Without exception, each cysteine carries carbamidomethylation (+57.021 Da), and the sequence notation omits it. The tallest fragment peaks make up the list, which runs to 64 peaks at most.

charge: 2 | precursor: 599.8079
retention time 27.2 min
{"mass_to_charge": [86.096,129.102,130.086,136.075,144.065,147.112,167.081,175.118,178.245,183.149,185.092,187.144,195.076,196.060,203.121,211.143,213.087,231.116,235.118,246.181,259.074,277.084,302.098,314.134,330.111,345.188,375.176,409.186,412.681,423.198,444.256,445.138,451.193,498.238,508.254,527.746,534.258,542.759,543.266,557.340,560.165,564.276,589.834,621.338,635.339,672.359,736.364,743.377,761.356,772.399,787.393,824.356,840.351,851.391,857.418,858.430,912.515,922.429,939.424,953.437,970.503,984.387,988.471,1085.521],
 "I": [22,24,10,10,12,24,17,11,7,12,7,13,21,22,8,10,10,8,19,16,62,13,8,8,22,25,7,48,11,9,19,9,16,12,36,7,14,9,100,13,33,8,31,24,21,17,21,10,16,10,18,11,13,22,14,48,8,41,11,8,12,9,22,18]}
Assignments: {"147.112": "y1", "246.181": "y2", "635.339": "y5", "772.399": "y6", "988.471": "y8", "1085.521": "y9", "543.266": "y9^2", "211.143": "b2", "564.276": "b5", "953.437": "b8", "129.102": "y1-H2O", "130.086": "y1-NH3", "534.258": "y9-H2O^2", "183.149": "a2", "314.134": "internal PTD", "451.193": "internal PTDH", "86.096": "L/I immonium"}
Shortlist:
1) IPTDHP[+15.9949]EFVK	0.70
Observed mass: 1197.601 Da

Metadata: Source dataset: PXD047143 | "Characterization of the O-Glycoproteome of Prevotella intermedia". The sample comes from Prevotella intermedia ATCC 25611 = DSM 20706. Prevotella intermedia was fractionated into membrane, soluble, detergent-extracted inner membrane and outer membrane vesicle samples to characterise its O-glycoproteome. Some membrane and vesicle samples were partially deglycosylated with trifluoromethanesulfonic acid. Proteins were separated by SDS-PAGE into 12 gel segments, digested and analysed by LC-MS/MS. Recorded for this sample: strain: ATCC 25611. Protease: trypsin. The mass spectrometer was Orbitrap Fusion Lumos.